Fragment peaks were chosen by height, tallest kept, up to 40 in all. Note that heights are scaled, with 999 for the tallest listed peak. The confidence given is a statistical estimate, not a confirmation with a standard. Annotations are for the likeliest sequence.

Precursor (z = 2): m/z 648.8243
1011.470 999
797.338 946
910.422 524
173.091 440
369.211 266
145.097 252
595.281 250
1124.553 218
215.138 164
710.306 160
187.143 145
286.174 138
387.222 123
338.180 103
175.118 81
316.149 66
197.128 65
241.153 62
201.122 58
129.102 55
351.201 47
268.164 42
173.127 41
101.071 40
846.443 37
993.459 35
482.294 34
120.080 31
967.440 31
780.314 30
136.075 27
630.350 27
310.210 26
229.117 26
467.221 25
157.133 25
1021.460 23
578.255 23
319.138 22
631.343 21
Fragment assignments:
- 175.12: y1 +R
- 338.18: y2 +Y
- 467.22: y3 +E
- 595.28: y4 +Q
- 710.31: y5 +D
- 797.34: y6 +S
- 910.42: y7 +I
- 1011.47: y8 +T
- 1124.55: y9 +I
- 173.09: b2 +TA
- 286.17: b3 +I
- 387.22: b4 +T
- 578.26: y4-NH3
- 780.31: y6-NH3
- 993.46: y8-H2O
- 268.16: b3-H2O
- 369.21: b4-H2O
- 482.29: b5-H2O
- 145.10: a2
- 173.13: internal-IS-CO
- 187.14: internal-IT-CO
- 197.13: internal-IT-H2O
- 201.12: internal-IS
- 215.14: internal-IT
- 316.15: internal-ISD
- 101.07: immonium Q
- 136.08: immonium Y
Peptide call: TAITISDQEYR (prob. 0.99)
Bond coverage: 9 of 10
Protein match: Chemotaxis protein methyltransferase 1 (cheR1, Q9KQ06)
Position in protein: 2-12
Measured neutral mass: 1295.634 Da

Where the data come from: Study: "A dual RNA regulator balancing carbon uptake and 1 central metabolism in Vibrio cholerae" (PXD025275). The sample comes from Vibrio cholerae O1 biovar El Tor str. N16961. Sample conditions: material: cell lysate immunoprecipitate; genotype: wild type with SPA-tagged vcdP over-expression plasmid; treatment: anti-FLAG pull-down; medium: LB; time: mid-log phase. Enzymatic digestion was performed using trypsin. Spectra were recorded on Q Exactive Plus using HCD fragmentation.